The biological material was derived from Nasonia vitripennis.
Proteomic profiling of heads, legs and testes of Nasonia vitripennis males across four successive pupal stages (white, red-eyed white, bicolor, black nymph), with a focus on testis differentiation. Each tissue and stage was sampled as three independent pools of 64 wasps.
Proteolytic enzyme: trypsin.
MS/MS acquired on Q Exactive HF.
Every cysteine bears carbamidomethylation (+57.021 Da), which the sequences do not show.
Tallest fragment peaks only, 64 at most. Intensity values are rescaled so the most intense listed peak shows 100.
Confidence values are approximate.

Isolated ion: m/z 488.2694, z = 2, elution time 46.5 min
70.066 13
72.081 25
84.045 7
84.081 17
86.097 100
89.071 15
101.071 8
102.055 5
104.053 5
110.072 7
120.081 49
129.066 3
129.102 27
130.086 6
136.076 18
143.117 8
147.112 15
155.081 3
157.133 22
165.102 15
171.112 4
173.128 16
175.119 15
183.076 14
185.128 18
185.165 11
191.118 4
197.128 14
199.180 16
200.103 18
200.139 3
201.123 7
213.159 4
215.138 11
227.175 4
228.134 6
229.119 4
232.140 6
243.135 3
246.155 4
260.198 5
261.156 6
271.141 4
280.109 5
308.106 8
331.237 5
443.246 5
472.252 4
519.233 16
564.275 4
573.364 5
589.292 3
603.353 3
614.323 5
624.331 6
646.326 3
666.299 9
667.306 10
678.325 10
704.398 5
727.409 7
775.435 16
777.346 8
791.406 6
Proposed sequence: ALLNIM[Oxidation]ER - 80%; AQAMLEALK via the M+1 peak - 15%
The fragments do not clearly separate these candidates.
Fragment assignments under the best match: immonium E-H2O = 84.05 | immonium L/I = 86.10 | immonium E = 102.06 | immonium M = 104.05 | a2 = 157.13 | y1 = 175.12 | b2 = 185.13 | y4 = 564.28 | y5-CH4SO = 614.32 | y5 = 678.33 | y6-CH4SO = 727.41 | y6 = 791.41